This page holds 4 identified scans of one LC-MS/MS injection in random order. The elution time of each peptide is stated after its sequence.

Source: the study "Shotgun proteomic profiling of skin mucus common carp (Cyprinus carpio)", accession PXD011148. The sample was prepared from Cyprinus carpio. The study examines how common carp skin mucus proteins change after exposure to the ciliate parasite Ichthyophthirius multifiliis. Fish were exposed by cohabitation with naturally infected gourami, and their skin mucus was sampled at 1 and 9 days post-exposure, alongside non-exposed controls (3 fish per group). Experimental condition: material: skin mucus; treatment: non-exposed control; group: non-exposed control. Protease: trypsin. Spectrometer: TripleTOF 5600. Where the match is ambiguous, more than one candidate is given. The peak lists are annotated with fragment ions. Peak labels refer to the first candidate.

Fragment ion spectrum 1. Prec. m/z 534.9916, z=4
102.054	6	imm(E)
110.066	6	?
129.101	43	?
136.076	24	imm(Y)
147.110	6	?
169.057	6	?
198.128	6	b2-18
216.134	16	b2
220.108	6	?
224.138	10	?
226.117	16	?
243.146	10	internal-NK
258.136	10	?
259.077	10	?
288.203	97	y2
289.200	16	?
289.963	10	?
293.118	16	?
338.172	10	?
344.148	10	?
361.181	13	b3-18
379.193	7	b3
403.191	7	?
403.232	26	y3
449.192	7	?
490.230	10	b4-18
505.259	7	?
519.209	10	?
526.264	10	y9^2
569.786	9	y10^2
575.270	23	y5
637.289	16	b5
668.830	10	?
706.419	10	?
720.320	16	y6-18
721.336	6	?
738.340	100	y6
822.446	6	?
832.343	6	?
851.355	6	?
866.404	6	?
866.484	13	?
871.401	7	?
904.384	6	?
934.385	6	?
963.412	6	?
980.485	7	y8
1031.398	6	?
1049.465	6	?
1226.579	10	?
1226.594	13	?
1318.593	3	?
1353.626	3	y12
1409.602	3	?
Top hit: SKYEEM(+15.99)QSSANKYGDDLR (very high, 99%)
Retention time: 14.1 min

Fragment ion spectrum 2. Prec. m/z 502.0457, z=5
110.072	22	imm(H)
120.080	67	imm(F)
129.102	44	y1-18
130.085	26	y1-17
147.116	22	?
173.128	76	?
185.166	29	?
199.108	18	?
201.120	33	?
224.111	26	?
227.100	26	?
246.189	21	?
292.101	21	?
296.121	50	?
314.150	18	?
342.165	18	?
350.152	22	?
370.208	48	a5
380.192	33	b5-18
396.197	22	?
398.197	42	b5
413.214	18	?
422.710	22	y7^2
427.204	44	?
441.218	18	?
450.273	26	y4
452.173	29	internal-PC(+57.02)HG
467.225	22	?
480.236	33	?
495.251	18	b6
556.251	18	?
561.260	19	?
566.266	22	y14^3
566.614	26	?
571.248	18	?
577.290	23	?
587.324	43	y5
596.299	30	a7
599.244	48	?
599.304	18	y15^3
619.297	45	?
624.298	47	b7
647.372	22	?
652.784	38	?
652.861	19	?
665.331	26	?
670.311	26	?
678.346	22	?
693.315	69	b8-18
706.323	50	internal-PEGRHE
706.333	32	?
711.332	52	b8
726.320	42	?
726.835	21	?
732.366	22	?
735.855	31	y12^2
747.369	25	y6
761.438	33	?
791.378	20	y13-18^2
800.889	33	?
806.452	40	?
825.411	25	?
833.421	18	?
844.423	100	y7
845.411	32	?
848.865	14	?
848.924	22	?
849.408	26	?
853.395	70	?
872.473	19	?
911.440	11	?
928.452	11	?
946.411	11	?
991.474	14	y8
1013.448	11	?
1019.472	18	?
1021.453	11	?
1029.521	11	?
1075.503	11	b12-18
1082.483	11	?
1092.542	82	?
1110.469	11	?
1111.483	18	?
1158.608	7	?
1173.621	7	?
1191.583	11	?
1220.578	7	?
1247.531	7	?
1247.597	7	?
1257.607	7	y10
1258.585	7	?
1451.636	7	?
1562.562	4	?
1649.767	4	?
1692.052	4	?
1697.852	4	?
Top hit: GPSGVPESVPEGRHEFPC(+57.02)HGFVK (very high, 99%)
Retention time: 33.8 min

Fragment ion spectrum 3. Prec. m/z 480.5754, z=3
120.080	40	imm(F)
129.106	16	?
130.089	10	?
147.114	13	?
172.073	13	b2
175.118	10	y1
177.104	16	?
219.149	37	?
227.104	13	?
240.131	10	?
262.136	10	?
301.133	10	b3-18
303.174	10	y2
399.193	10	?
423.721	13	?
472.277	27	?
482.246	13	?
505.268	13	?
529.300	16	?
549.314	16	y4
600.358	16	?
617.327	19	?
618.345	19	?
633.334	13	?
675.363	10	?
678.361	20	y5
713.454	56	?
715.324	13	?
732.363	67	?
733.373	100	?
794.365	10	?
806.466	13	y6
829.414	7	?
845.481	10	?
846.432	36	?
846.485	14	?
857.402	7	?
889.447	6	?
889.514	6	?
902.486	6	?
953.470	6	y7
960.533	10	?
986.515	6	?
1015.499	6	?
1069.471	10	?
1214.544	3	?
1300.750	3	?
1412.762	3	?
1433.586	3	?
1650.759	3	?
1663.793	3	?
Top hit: NGFPAM(+15.99)KEFVQR (very high, 99%)
Retention time: 23.2 min

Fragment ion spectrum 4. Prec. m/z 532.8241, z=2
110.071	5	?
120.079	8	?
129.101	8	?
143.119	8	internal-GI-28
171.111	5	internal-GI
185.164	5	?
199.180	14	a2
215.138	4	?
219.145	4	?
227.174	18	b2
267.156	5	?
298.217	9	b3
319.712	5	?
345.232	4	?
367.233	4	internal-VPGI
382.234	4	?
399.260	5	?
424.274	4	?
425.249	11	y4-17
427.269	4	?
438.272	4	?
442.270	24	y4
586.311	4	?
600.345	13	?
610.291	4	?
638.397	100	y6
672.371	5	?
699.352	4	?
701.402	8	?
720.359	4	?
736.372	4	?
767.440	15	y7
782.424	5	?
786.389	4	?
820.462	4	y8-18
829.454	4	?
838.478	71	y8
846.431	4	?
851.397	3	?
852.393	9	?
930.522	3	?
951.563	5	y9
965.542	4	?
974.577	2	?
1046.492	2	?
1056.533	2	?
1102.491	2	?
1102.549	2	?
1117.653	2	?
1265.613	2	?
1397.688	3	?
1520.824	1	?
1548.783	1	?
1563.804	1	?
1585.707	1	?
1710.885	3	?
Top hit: LLAEPVPGIR (very high, 99%)
Retention time: 42.2 min